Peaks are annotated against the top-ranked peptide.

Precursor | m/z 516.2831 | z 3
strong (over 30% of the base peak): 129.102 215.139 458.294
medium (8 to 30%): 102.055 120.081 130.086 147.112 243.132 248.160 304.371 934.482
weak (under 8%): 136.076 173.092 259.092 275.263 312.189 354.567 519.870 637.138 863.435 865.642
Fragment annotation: y1-H2O at 129.102, a2 at 215.139, y4 at 458.294, b2 at 243.132, y2 at 248.160, y1 at 147.112, Imm-F at 120.081, y1-NH3 at 130.086, Imm-E at 102.055, y8 at 934.482, internal EE at 259.092, internal PLT at 312.189
Sequences that fit:
1. LEELKAEFEPLTK, 99%
Formula: C71H115N15O23; Monoisotopic mass: 1545.8290 Da; Precursor mass error: -1.0 ppm; Bonds covered: 5 of 12; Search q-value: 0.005; Observed mass: 1545.827 Da; Order not fixed by the main ion series: L1-E2, E3-K5, A6-E9, P10-L11

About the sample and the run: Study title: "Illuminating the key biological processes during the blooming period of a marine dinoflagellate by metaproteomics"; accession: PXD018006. The sample material stems from Prorocentrum donghaiense. The sample: material: cells (field phytoplankton); setting: coastal sea, dinoflagellate bloom area; extract: tryptic peptides, high-pH reversed-phase fraction. Proteins were digested with trypsin. Measured on Q Exactive HF (HCD).